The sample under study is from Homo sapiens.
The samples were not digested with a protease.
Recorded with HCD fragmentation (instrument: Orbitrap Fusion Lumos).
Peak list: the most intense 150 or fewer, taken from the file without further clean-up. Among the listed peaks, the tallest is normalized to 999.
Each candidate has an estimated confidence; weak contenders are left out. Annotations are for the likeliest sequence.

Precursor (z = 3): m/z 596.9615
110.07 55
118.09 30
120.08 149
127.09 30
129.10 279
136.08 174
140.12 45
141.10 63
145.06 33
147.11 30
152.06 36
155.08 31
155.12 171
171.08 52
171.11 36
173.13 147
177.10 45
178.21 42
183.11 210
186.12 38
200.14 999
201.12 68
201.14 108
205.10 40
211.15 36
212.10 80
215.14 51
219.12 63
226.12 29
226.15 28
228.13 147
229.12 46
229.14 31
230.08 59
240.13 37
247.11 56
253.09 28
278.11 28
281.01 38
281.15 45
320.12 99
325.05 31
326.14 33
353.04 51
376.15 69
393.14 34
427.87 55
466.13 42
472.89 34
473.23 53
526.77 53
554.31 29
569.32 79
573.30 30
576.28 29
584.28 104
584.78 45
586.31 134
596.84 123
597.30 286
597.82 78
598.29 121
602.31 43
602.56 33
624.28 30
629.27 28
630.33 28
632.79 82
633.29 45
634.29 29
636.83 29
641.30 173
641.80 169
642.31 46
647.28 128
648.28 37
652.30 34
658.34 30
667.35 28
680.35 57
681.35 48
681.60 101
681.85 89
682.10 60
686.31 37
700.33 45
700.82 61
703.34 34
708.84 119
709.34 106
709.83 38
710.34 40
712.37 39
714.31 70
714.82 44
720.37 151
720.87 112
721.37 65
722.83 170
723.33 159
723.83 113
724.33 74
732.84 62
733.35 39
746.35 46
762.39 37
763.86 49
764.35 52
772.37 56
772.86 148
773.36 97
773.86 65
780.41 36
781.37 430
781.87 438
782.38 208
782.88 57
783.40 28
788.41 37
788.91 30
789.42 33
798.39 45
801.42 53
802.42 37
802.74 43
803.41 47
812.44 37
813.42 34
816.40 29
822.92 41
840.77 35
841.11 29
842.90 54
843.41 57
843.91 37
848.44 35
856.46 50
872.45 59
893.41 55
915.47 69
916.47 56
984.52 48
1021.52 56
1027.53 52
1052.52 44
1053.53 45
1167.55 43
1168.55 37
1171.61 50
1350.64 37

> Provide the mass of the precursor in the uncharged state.
Applying (m/z − 1.00728) × 3 yields 1787.863 Da.

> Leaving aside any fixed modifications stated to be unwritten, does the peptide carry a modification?
No, none to report.

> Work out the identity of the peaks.
110.07 imm. H
118.09 y1+
120.08 imm. F
136.08 imm. Y
200.14 a2+
201.14 a2+ 13C
228.13 b2+
229.14 b2+ 13C
281.15 y2+
326.14 internal-PNN
393.14 internal-DNY
629.27 y5-H2O+
647.28 y5+
648.28 y5+ 13C
732.84 y12++
733.35 y12++ 13C
746.35 y6+
772.37 y13-H2O++
772.86 y13-NH3++
773.36 y13-NH3++ 13C
773.86 y13-NH3++ 13C2
781.37 y13++
781.87 y13++ 13C
782.38 y13++ 13C2
782.88 y13++ 13C3
893.41 y7+
1021.52 y8+
1350.64 y11+

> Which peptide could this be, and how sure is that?
NLPNNNTKFVHDNYV
Est. probability: 99%